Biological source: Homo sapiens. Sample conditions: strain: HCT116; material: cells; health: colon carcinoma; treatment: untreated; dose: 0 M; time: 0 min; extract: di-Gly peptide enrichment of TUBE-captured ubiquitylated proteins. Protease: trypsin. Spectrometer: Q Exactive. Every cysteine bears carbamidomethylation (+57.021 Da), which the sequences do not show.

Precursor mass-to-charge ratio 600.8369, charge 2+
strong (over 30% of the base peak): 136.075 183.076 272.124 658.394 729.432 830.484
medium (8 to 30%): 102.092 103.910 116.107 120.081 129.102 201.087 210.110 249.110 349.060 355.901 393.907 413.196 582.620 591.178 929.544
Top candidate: (+42.01)-SAAVTAGK(+114.04)LAR
Assignment confidence: 99%
Modifications: acetylation on the N-terminus and a diglycine remnant of ubiquitin on K8
Calculated monoisotopic mass: 1199.6622 Da
Share of listed intensity explained: 58%
Backbone bonds with an ion: 5 of 10
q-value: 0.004
From protein: Serine/threonine-protein kinase PLK1 (PLK1, P53350)
Residues: 2-12
Protein's organism: Homo sapiens
Stretches of unproven order: S1-A2, G7-R11
Interpreted peaks:
y5 658.394
y6 729.432
y7 830.484
y8 929.544
b2 201.087
b3 272.124
b2-H2O 183.076